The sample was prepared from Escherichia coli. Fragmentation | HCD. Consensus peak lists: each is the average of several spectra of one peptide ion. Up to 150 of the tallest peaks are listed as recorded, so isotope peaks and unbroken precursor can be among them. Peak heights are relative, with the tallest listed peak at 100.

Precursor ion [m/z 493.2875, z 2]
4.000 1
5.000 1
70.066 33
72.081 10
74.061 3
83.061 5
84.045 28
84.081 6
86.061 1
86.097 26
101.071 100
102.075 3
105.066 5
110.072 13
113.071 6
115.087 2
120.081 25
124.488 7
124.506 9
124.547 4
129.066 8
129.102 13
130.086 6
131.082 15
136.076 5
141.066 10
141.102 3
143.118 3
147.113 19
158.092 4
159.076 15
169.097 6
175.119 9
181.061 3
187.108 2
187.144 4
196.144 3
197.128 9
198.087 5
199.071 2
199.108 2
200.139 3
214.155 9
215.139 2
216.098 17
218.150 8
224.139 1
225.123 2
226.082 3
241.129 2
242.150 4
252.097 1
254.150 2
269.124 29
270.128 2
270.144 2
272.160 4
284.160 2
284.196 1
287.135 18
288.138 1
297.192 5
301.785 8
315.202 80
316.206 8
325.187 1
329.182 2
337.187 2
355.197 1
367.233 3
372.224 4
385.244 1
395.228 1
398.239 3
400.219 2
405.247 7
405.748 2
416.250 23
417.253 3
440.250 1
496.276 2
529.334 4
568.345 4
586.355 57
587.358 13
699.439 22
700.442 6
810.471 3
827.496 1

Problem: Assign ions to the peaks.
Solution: 147.113 y1 +K | 218.150 y2 +A | 315.202 y3 +P | 416.250 y4 +T | 529.334 y5 +L | 586.355 y6 +G | 699.439 y7 +I | 827.496 y8 +Q | 159.076 b2 +AS | 287.135 b3 +Q | 400.219 b4 +I | 129.102 y1-H2O | 130.086 y1-NH3 | 200.139 y2-H2O | 297.192 y3-H2O | 398.239 y4-H2O | 568.345 y6-H2O | 810.471 y8-NH3 | 405.247 y8-H2O++ | 141.066 b2-H2O | 269.124 b3-H2O | 131.082 a2 | 372.224 a4 | 141.102 internal-PA-CO | 169.097 internal-PA | 187.144 internal-LT-CO | 197.128 internal-LT-H2O | 198.087 internal-SQ-H2O | 199.108 internal-TP | 214.155 internal-QI-CO | 215.139 internal-LT | 216.098 internal-SQ | 242.150 internal-QI | 254.150 internal-GLT-H2O | 270.144 internal-TPA | 272.160 internal-GLT | 284.196 internal-IGL | 329.182 internal-SQI | 385.244 internal-IGLT | 70.066 immonium P | 74.061 immonium T | 84.045 immonium Q-NH3 | 84.081 immonium K-NH3 | 86.097 immonium L/I | 101.071 immonium Q | 102.075 immonium Q 13C | 270.128 b3-H2O 13C | 288.138 b3 13C | 316.206 y3 13C | 405.748 y8-H2O++ 13C | 417.253 y4 13C | 587.358 y6 13C | 700.442 y7 13C

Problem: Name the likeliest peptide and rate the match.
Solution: ASQIGLTPAK
Chance of being right: 99%

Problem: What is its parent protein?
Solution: D-methionine-binding lipoprotein MetQ (metQ, P28635), residues 206 to 215.